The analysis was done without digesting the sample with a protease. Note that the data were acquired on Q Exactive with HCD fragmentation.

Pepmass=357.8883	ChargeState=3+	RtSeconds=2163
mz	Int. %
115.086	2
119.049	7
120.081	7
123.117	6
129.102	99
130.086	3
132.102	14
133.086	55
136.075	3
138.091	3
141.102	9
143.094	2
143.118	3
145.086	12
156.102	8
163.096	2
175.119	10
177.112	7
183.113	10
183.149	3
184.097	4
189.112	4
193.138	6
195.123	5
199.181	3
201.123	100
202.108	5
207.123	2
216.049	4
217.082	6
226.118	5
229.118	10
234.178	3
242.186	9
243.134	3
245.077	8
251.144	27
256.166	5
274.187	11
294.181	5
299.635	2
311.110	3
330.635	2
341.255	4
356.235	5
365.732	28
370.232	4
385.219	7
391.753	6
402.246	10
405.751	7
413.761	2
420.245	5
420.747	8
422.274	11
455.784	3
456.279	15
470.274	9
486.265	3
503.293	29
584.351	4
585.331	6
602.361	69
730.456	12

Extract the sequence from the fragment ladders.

The precursor at m/z 357.8883 with charge 3+ has a neutral mass of 1070.643 Da.

Start at 19.018 (water plus a proton) and follow the y series from the C-terminus:
y1 175.119: +156.101 = R
y2 274.187: +99.068 = V
y3 402.246: +128.059 = Q
y4 503.293: +101.047 = T
y5 602.361: +99.068 = V
y6 730.456: +128.095 = K
The whole peptide (MH+) lies 341.19 above the last y ion, matching a gap, left open

The steps fix (341.19 Da)KVTQVR, where a mass stands for residues that they leave open.

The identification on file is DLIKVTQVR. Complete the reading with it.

DLI weighs 341.195, for the gap of 341.19.
The whole peptide comes to 1070.645 Da, against 1070.643 measured.

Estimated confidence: very strong
Explained peaks: {"y1": 175.119, "a2": 201.123, "b2": 229.118, "IK internal": 242.186, "y2": 274.187, "IKV internal": 341.255, "y6^2": 365.732, "y3-NH3": 385.219, "y3": 402.246, "y7-NH3^2": 413.761, "y7^2": 422.274, "y4-NH3": 486.265, "y4": 503.293, "y5-H2O": 584.351, "y5-NH3": 585.331, "y5": 602.361, "y6": 730.456}